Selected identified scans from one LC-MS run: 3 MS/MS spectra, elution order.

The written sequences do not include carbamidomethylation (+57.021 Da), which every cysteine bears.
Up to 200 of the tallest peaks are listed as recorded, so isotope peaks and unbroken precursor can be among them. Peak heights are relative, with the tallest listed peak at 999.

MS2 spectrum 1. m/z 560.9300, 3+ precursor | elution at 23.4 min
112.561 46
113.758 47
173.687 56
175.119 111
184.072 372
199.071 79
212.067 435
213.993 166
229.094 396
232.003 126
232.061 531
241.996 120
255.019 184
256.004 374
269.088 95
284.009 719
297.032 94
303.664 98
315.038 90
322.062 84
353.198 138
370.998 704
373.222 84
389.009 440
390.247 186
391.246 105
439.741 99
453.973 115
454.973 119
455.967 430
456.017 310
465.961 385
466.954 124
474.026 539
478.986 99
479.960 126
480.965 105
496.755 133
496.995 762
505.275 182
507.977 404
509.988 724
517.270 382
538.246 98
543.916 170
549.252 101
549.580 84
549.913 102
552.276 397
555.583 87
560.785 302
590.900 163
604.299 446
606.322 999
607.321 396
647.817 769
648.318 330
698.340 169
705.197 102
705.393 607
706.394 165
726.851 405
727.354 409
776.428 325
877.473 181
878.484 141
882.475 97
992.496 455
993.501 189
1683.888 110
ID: NNGTSSQDTAVTDSKR
Confidence: very high, 99%
Monoisotopic mass: 1679.7711 Da; Mass error: -1.7 ppm; Protein match: Myelin basic protein (MBP, P02686); Stretches of unproven order: S6-Q7, S14-K15
Assignments: 175.119 [y1 +R], 390.247 [y3 +SK], 505.275 [y4 +D], 606.322 [y5 +T], 303.664 [y5^2+], 705.393 [y6 +V], 353.198 [y6^2+], 776.428 [y7 +A], 877.473 [y8 +T], 992.496 [y9 +D], 496.755 [y9^2+], 604.299 [y11^2+ +SQ], 647.817 [y12^2+ +S], 698.340 [y13^2+ +T], 726.851 [y14^2+ +G], 229.094 [b2 +NN], 373.222 [y3-NH3], 552.276 [y10-NH3^2+], 212.067 [b2-NH3], 269.088 [b3-NH3], 607.321 [y5 isotope], 648.318 [y12^2+ isotope], 706.394 [y6 isotope], 727.354 [y14^2+ isotope], 878.484 [y8 isotope], 993.501 [y9 isotope]

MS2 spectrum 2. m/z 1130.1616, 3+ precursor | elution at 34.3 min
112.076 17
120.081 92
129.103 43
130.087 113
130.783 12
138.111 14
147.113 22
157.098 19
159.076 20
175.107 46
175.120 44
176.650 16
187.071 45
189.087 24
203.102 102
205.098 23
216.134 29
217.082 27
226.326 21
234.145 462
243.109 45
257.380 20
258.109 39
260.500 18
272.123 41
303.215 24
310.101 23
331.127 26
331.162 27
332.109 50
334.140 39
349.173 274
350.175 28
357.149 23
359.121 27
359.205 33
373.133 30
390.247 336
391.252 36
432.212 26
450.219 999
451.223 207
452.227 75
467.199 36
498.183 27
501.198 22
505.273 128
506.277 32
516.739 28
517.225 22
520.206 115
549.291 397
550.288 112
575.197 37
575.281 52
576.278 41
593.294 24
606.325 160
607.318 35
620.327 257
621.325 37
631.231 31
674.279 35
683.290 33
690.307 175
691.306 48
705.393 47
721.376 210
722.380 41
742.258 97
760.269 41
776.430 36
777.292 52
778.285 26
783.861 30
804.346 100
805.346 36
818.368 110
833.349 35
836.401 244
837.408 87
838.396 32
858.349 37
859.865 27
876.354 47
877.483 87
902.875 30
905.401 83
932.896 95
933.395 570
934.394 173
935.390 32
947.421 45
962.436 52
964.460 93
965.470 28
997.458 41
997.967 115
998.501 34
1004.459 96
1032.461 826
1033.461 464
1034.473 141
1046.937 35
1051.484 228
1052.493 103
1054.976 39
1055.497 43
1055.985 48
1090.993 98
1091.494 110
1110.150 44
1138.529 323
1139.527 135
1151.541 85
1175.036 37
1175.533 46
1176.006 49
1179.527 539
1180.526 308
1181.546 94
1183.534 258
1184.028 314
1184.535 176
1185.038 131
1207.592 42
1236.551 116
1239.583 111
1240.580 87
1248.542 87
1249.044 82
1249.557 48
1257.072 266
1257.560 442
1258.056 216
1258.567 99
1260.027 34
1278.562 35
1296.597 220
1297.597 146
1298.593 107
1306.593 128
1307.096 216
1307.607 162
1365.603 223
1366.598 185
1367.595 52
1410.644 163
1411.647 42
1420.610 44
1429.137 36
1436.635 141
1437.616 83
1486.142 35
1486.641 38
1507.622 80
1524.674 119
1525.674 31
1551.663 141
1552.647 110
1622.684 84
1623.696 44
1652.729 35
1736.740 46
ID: RTTSEDNEVFGEADANQNNGTSSQDTAVTDSK
Confidence: very high, 99%
Monoisotopic mass: 3387.4571 Da; Mass error: +1.7 ppm; Protein match: Myelin basic protein (MBP, P02686); Stretches of unproven order: R1-T3, S4-E5
Assignments: 147.113 [y1 +K], 234.145 [y2 +S], 349.173 [y3 +D], 450.219 [y4 +T], 549.291 [y5 +V], 620.327 [y6 +A], 721.376 [y7 +T], 836.401 [y8 +D], 964.460 [y9 +Q], 1051.484 [y10 +S], 1138.529 [y11 +S], 1239.583 [y12 +T], 1296.597 [y13 +G], 1410.644 [y14 +N], 1524.674 [y15 +N], 1652.729 [y16 +Q], 359.205 [b3 +RTT], 575.281 [b5 +SE], 690.307 [b6 +D], 804.346 [b7 +N], 933.395 [b8 +E], 467.199 [b8^2+], 1032.461 [b9 +V], 516.739 [b9^2+], 1179.527 [b10 +F], 1236.551 [b11 +G], 1365.603 [b12 +E], 683.290 [b12^2+], 1436.635 [b13 +A], 1551.663 [b14 +D], 1622.684 [b15 +A], 1736.740 [b16 +N], 932.896 [b17^2+ +Q], 1046.937 [b19^2+ +NN], 1420.610 [b27^2+], 129.103 [y1-H2O], 130.087 [y1-NH3], 216.134 [y2-H2O], 331.162 [y3-H2O], 432.212 [y4-H2O], 947.421 [y9-NH3], 818.368 [y16-NH3^2+], 859.865 [b16-H2O^2+], 905.401 [a8], 1151.541 [a10], 159.076 [int. GT], 175.107 [int. TT-CO], 187.071 [int. GE], 189.087 [int. TS], 203.102 [int. TT], 205.098 [int. FG], 217.082 [int. SE], 243.109 [int. NQ], 258.109 [int. GEA], 331.127 [int. SQD], 332.109 [int. SED], 334.140 [int. FGE], 359.121 [int. EDN], 373.133 [int. GEAD], 120.081 [F immonium], 350.175 [y3 isotope], 451.223 [y4 isotope], 452.227 [y4 2nd isotope], 621.325 [y6 isotope], 691.306 [b6 isotope], 722.380 [y7 isotope], 805.346 [b7 isotope], 837.408 [y8 isotope], 934.394 [b8 isotope], 935.390 [b8 2nd isotope], 965.470 [y9 isotope], 1033.461 [b9 isotope], 1034.473 [b9 2nd isotope], 1052.493 [y10 isotope], 1139.527 [y11 isotope], 1180.526 [b10 isotope], 1240.580 [y12 isotope], 1297.597 [y13 isotope], 1298.593 [y13 2nd isotope], 1366.598 [b12 isotope], 1367.595 [b12 2nd isotope], 1411.647 [y14 isotope], 1525.674 [y15 isotope], 1623.696 [b15 isotope]

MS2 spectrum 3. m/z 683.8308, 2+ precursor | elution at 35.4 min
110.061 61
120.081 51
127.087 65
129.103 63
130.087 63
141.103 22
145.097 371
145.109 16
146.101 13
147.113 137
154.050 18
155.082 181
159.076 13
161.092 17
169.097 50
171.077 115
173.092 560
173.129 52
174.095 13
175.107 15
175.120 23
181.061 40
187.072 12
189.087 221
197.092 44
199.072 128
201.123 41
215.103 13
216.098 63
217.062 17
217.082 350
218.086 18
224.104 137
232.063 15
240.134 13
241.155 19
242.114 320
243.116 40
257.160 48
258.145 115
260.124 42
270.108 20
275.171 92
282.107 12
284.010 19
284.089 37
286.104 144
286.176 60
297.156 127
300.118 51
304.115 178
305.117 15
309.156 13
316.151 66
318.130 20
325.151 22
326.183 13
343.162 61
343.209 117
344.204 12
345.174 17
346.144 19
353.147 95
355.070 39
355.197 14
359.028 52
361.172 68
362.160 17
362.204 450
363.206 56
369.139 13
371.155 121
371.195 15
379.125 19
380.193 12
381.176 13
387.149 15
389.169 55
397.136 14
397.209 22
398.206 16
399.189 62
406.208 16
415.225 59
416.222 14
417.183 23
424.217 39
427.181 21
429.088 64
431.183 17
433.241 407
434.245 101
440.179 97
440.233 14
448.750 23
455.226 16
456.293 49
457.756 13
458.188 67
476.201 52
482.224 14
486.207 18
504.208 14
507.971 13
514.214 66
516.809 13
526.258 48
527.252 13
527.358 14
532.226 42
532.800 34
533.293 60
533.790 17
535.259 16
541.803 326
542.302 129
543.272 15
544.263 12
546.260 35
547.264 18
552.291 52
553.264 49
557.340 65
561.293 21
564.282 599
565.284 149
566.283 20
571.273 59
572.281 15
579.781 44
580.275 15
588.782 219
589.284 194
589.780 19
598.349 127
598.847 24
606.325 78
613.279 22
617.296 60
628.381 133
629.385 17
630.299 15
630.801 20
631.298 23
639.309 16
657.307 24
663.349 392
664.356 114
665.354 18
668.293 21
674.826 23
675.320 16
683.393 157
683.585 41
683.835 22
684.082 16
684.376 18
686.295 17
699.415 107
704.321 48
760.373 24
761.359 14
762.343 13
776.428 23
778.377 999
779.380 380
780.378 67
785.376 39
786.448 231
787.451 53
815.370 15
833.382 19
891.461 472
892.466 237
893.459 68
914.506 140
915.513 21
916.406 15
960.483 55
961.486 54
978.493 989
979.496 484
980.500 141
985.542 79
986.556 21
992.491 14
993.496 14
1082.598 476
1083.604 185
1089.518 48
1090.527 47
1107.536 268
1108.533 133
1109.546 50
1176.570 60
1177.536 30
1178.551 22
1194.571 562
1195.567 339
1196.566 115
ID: ATSESLDVMASQK
Confidence: very high, 99%
Monoisotopic mass: 1365.6446 Da; Mass error: +1.8 ppm; Protein match: Myelin basic protein (MBP, P02686); Stretches of unproven order: A1-T2
Assignments: 147.113 [y1 +K], 275.171 [y2 +Q], 362.204 [y3 +S], 433.241 [y4 +A], 564.282 [y5 +M], 663.349 [y6 +V], 778.377 [y7 +D], 891.461 [y8 +L], 978.493 [y9 +S], 1107.536 [y10 +E], 1194.571 [y11 +S], 173.092 [b2 +AT], 260.124 [b3 +S], 389.169 [b4 +E], 476.201 [b5 +S], 129.103 [y1-H2O], 130.087 [y1-NH3], 257.160 [y2-H2O], 258.145 [y2-NH3], 345.174 [y3-NH3], 760.373 [y7-H2O], 381.176 [y7-NH3^2+], 960.483 [y9-H2O], 1089.518 [y10-H2O], 1177.536 [y11-NH3], 588.782 [y11-H2O^2+], 639.309 [y12-H2O^2+], 155.082 [b2-H2O], 242.114 [b3-H2O], 371.155 [b4-H2O], 458.188 [b5-H2O], 571.273 [b6-H2O], 686.295 [b7-H2O], 785.376 [b8-H2O], 916.406 [b9-H2O], 145.097 [a2], 361.172 [a4], 674.826 [precursor-H2O^2+], 683.835 [precursor^2+], 159.076 [int. AS], 161.092 [int. TS-CO], 171.077 [int. TS-H2O], 173.129 [int. SL-CO], 189.087 [int. TS], 199.072 [int. SE-H2O], 201.123 [int. SL], 215.103 [int. DV], 216.098 [int. SQ], 217.082 [int. SE], 286.104 [int. SES-H2O], 300.118 [int. TSE-H2O], 304.115 [int. SES], 316.151 [int. SLD], 318.130 [int. TSE], 346.144 [int. DVM], 417.183 [int. DVMA], 146.101 [a2 isotope], 174.095 [b2 isotope], 218.086 [int. SE isotope], 243.116 [b3-H2O isotope], 305.117 [int. SES isotope], 363.206 [y3 isotope], 434.245 [y4 isotope], 565.284 [y5 isotope], 566.283 [y5 2nd isotope], 572.281 [b6-H2O isotope], 589.284 [y11-H2O^2+ isotope], 664.356 [y6 isotope], 665.354 [y6 2nd isotope], 779.380 [y7 isotope], 780.378 [y7 2nd isotope], 892.466 [y8 isotope], 961.486 [y9-H2O isotope], 979.496 [y9 isotope], 980.500 [y9 2nd isotope], 1090.527 [y10-H2O isotope], 1108.533 [y10 isotope], 1109.546 [y10 2nd isotope], 1195.567 [y11 isotope], 1196.566 [y11 2nd isotope]

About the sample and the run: Sample species: Homo sapiens. Frag. method: HCD.